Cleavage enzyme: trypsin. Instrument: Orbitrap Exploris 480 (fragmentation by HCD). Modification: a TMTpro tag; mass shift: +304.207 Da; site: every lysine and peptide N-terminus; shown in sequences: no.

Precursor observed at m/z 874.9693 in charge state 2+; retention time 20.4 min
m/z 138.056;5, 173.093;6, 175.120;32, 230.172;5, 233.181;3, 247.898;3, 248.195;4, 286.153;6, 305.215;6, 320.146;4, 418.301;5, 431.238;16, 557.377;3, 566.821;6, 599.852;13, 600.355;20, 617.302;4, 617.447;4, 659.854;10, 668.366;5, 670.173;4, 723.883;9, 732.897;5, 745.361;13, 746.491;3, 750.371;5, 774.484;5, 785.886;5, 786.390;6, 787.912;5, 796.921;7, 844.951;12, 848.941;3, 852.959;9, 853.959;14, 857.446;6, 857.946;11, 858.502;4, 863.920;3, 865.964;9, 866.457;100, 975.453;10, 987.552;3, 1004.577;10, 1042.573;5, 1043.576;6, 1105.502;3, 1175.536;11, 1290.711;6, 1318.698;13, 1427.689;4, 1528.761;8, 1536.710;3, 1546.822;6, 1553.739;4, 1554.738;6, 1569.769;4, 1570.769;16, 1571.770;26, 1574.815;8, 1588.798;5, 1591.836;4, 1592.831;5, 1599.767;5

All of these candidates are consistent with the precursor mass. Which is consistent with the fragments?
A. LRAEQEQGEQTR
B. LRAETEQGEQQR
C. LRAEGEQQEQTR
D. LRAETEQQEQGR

B (LRAETEQGEQQR).

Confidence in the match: 99%
Fragment assignments: y1+ at 175.120, y3+ at 431.238, y5+ at 617.302, y6+ at 745.361, y8+ at 975.453, y10+ at 1175.536, b1+ at 418.301, b4+ at 774.484, b6+ at 1004.577, b7++ at 566.821, b9+ at 1318.698, b9++ at 659.854, b10++ at 723.883, b11+ at 1574.815, b11++ at 787.912, y2-NH3+ at 286.153, b2-NH3+ at 557.377, b5-NH3+ at 858.502, b6-NH3+ at 987.552, a3+ at 617.447, a4+ at 746.491, a9+ at 1290.711, a11+ at 1546.822, precursor-H2O++ at 865.964, precursor-NH3++ at 866.457, tag ion at 305.215